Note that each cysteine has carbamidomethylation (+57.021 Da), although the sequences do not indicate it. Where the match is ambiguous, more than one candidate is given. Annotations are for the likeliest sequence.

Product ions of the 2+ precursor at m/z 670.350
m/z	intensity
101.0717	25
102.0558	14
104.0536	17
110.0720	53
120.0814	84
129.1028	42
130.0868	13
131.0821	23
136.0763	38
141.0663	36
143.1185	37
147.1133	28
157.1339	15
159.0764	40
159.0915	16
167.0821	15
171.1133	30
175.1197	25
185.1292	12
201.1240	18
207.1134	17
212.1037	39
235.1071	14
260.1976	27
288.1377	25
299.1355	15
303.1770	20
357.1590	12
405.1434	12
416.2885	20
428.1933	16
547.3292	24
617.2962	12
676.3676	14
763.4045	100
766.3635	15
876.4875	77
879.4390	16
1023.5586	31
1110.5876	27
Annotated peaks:
y1 147.11
y2 260.20
y4 416.29
y5 547.33
y6 676.37
y7 763.40
y8 876.49
y9 1023.56
y10 1110.59
b2 159.08
y1-H2O 129.10
y1-NH3 130.09
b2-H2O 141.07
b3-H2O 212.10
b4-H2O 299.14
a2 131.08
int(IS) 201.12
int(SF-CO) 207.11
int(SF) 235.11
int(MGV) 288.14
int(SEMG) 405.14
immonium E 102.06
immonium M 104.05
immonium F 120.08
Best hit: GTASFISEMGVLK
Probability correct: 0.99
PTMs: none
Formula: C59H98N14O19S
Monoisotopic mass: 1338.6853 Da
Explained intensity: 68%
Protein match: 5'-deoxynucleotidase (yfbR, A0ABY3ZF04)
Species: Streptomyces rimosus
Measured neutral mass: 1338.685 Da

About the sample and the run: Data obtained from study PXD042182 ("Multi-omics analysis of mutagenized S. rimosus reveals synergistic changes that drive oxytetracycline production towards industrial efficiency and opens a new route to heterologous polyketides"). Organism: Streptomyces rimosus subsp. rimosus. Sample details: material: cells. Cleaved with trypsin. Instrument | Q Exactive HF. Charge deconvolution was applied to those fragments whose charge was readable.